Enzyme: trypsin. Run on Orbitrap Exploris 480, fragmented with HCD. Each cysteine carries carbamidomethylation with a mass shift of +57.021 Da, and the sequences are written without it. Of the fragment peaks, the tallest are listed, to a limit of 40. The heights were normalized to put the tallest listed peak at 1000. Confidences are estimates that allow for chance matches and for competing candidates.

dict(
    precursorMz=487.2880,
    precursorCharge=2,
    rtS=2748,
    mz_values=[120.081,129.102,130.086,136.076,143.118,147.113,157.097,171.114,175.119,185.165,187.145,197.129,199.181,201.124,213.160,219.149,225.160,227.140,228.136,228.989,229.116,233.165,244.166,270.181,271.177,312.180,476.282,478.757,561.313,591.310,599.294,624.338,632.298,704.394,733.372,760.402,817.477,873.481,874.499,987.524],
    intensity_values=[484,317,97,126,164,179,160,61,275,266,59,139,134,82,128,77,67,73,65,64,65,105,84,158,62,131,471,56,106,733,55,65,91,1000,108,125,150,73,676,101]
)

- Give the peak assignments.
  129.102 a2 | 143.118 GI-CO internal | 157.097 b2 | 171.114 GI internal | 175.119 y1 | 201.124 LD-CO internal | 229.116 LD internal | 270.181 b3 | 271.177 y2-NH3 | 476.282 y4 | 591.310 y5 | 704.394 y6 | 817.477 y7 | 874.499 y8

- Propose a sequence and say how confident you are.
  VGILDSTLR
Conf.: 0.99
Runners-up: -